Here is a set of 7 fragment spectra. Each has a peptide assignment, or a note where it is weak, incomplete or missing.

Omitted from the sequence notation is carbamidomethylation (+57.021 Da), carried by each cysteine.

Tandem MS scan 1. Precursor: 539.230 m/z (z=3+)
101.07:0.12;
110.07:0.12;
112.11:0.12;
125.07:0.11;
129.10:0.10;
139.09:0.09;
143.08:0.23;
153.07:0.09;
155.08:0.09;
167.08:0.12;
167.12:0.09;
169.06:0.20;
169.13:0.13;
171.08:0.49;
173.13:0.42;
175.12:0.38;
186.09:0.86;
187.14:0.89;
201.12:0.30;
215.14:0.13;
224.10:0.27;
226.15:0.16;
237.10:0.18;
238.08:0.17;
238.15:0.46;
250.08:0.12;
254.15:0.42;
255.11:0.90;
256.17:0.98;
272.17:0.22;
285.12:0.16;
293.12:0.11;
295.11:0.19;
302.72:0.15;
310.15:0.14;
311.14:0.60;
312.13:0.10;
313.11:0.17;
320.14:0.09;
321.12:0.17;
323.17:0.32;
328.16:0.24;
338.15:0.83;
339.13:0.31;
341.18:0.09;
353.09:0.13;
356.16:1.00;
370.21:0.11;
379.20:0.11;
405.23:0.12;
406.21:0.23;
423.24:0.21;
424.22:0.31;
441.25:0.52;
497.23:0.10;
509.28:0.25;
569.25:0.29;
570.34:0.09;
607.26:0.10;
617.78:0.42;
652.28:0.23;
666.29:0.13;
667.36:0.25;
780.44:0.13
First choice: TLS[Phospho]PGSGMSEEERR
How sure: probable
Chemical formula: C60H103N20O28PS
Ions assigned:
175.12,y1
187.14,a2
215.14,b2
497.23,y8 2+
569.25,y10 2+
617.78,y11 2+
652.28,y12-H3PO4 2+

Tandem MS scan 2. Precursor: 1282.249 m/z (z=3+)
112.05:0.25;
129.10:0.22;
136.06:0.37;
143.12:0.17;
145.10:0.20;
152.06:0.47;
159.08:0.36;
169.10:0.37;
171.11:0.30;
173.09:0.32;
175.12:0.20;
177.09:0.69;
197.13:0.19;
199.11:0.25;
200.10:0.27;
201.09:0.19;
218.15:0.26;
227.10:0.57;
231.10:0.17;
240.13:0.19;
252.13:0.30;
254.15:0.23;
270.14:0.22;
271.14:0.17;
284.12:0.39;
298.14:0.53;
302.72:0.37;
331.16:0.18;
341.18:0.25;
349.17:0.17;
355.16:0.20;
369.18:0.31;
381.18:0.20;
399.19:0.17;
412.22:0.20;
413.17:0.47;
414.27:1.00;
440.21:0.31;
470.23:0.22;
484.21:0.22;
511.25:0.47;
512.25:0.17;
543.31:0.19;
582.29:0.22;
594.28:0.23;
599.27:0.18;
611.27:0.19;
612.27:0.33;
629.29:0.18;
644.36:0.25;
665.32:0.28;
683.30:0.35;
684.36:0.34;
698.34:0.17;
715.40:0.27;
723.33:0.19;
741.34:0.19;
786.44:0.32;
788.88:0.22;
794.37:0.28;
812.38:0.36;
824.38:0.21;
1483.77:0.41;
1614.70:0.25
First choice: APEAAAATEPATEAAAET[Phospho]PATEETPAATEEVAATEPVAK
How sure: uncertain
Alternatives: APEAAAATEPATEAAAETPATEET[Phospho]PAATEEVAATEPVAK [outside chance]; APEAAAATEPAT[Phospho]EAAAETPATEETPAATEEVAATEPVAK [outside chance]
The site of the modification is ambiguous.
Ions assigned, assuming the first:
129.10,y1-H2O
169.10,b2
218.15,y2
240.13,internal-PAA
270.14,a3
298.14,b3
341.18,a4
369.18,b4
399.19,internal-ATEP
412.22,a5
414.27,y4
440.21,b5
470.23,internal-PATEA
511.25,b6
543.31,y5
582.29,b7
599.27,internal-PAATEE
644.36,y6
665.32,b8-H2O
715.40,y7
786.44,y8
794.37,b9-H2O
812.38,b9
1483.77,y15

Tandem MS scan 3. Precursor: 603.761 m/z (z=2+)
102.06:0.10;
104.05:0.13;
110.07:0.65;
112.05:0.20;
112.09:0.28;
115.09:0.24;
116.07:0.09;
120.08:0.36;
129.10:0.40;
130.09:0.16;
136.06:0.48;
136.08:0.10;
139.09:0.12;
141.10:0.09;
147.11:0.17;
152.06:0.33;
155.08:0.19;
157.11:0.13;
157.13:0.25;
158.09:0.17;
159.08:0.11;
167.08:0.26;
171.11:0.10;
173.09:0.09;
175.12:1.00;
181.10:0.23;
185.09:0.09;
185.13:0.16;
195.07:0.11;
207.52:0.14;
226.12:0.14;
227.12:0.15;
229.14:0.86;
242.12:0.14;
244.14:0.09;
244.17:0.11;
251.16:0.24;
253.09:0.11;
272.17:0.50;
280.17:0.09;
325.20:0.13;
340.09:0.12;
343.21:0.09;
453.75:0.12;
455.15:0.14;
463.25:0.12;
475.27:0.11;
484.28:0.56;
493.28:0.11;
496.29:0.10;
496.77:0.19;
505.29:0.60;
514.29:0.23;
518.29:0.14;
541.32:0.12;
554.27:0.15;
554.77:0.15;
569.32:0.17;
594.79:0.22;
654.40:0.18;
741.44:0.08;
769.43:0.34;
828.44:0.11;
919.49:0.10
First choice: DSHDLSLS[Phospho]PR
How sure: probable
Alternatives: DSHDLS[Phospho]LSPR [outside chance]
The site of the modification is ambiguous.
Chemical formula: C46H76N15O21P
Ions assigned, assuming the first:
110.07,immonium H
112.09,immonium R-NH3
157.11,y1-H2O
158.09,y1-NH3
175.12,y1
272.17,y2
453.75,y8-H3PO4 2+
455.15,b4
541.32,y5-H3PO4
554.77,prec-H3PO4 2+
654.40,y6-H3PO4
769.43,y7-H3PO4

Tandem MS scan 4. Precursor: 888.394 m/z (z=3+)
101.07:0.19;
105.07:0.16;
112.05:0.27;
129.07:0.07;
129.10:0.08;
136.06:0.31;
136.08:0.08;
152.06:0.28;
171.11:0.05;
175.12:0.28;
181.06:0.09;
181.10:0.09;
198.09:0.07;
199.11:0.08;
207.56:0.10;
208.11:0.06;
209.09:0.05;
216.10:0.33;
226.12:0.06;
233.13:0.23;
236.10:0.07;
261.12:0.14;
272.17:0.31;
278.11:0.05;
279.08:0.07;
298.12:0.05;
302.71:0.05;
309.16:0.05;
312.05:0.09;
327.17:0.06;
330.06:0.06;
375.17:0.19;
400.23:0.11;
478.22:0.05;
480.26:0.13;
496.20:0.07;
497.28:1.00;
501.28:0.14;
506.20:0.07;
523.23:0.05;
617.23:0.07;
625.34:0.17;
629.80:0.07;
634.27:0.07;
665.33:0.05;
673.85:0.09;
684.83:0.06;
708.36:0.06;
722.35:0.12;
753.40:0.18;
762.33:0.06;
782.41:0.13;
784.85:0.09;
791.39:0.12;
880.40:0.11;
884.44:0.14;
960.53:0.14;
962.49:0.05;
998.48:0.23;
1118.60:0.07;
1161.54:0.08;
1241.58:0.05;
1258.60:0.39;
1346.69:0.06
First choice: SQPT[Phospho]PTQSAGNGAQPYNMQQPPQR
How sure: favoured
Alternatives: SQPTPT[Phospho]QSAGNGAQPYNMQQPPQR [outside chance]; SQPTPTQS[Phospho]AGNGAQPYNMQQPPQR [outside chance]
The site of the modification is ambiguous.
Ions assigned, assuming the first:
101.07,immonium Q
129.07,internal-AG
136.08,immonium Y
171.11,internal-PT-CO
175.12,y1
181.10,internal-PT-H2O
198.09,b2-H2O
199.11,internal-PT
216.10,b2
226.12,internal-QP
233.13,internal-PY-CO
261.12,internal-PY
278.11,internal-YN
279.08,internal-PT[Phospho]
309.16,internal-PTQ-H2O
327.17,internal-PTQ
375.17,internal-PYN
400.23,y3
480.26,y4-NH3
497.28,y4
506.20,internal-PYNM
625.34,y5
629.80,y10 2+
634.27,internal-PYNMQ
722.35,b7-H3PO4
753.40,y6
762.33,internal-PYNMQQ
884.44,y7
998.48,y8
1161.54,y9
1241.58,y10-NH3
1258.60,y10

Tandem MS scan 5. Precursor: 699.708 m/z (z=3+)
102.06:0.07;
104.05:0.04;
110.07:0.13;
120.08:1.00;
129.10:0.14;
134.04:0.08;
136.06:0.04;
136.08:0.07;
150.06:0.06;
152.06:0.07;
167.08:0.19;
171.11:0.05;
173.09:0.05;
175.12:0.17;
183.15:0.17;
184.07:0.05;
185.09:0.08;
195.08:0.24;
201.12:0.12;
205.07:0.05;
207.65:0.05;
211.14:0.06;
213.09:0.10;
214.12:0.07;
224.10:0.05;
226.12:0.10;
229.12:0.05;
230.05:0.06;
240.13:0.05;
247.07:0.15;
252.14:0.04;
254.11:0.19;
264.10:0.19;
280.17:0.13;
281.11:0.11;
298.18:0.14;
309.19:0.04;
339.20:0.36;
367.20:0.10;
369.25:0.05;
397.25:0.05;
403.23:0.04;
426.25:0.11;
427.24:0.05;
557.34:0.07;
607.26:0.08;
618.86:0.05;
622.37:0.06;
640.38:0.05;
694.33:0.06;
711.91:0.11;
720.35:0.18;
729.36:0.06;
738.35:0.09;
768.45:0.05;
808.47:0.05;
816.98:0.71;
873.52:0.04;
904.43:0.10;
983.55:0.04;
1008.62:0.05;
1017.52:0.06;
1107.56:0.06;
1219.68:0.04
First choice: SS[Phospho]PIPISVPRPSIEIPTAR
How sure: favoured
Alternatives: S[Phospho]SPIPISVPRPSIEIPTAR [outside chance]
The site of the modification is ambiguous.
Ions assigned, assuming the first:
102.06,immonium E
175.12,y1
214.12,y4-NH3 2+
254.11,b3-H3PO4
280.17,internal-PIS-H2O
298.18,internal-PIS
367.20,b4-H3PO4
426.25,y4-H2O
557.34,y5
618.86,y11 2+
711.91,y13 2+
768.45,y14 2+
816.98,y15 2+
873.52,y16 2+
983.55,y9
1219.68,y11-NH3

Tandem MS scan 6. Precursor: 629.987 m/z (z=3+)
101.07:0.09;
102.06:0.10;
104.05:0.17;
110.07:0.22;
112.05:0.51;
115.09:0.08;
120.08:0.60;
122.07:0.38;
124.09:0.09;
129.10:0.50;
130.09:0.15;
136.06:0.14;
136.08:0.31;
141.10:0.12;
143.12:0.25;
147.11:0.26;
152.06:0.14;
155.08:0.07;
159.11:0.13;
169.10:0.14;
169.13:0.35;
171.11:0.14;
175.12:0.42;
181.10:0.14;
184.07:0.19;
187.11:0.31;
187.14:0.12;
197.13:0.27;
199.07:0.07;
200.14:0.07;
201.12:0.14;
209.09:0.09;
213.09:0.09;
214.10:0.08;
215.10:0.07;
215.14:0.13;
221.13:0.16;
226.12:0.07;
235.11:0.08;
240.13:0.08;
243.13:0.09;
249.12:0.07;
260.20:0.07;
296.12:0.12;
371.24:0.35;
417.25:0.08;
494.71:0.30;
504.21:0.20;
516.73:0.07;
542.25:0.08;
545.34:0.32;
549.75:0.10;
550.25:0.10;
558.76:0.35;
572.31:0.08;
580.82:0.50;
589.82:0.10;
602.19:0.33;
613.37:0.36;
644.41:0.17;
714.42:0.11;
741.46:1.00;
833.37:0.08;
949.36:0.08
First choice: EPT[Phospho]PDLTDVVPVIERK
How sure: probable
Chemical formula: C80H135N20O30P
Ions assigned:
102.06,a1
129.10,y1-H2O
130.09,y1-NH3
147.11,y1
209.09,b2-H2O
371.24,y6 2+
542.25,internal-PDLTD
545.34,y4
602.19,b5-H2O
644.41,y5
741.46,y6
949.36,b8

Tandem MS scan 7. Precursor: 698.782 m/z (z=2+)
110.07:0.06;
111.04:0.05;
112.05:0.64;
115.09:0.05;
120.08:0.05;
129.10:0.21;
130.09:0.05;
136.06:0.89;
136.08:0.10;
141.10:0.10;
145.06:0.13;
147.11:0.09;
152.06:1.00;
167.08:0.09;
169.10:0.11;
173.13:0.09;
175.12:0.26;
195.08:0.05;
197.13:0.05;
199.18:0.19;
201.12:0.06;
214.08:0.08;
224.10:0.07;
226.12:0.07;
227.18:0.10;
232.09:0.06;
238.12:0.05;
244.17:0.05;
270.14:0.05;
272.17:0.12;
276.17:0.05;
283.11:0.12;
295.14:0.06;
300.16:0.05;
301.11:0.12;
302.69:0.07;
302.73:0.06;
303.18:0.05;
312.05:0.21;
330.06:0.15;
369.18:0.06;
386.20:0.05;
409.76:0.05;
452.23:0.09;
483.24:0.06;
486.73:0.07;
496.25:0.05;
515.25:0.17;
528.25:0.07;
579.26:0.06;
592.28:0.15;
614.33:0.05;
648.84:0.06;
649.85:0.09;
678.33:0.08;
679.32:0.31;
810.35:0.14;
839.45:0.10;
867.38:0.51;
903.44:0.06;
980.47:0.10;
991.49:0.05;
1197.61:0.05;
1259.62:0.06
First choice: SGSSLGMSGGYAS[Phospho]R
How sure: favoured
Alternatives: SGSSLGMS[Phospho]GGYASR [outside chance]
The site of the modification is ambiguous.
Ions assigned, assuming the first:
136.08,immonium Y
145.06,b2
175.12,y1
214.08,b3-H2O
232.09,b3
301.11,b4-H2O
592.28,y6-H3PO4
679.32,y7-H3PO4
810.35,y8-H3PO4
867.38,y9-H3PO4
980.47,y10-H3PO4

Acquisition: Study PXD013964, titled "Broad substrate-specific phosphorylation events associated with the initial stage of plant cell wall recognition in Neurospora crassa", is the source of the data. Sample source (organism): Neurospora crassa. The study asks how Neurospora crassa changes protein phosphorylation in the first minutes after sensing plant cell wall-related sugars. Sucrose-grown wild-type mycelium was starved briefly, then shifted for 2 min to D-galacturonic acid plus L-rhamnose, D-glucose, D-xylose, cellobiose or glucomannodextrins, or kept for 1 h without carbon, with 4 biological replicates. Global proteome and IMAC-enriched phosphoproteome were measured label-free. enzyme=trypsin. The instrument used was Q Exactive.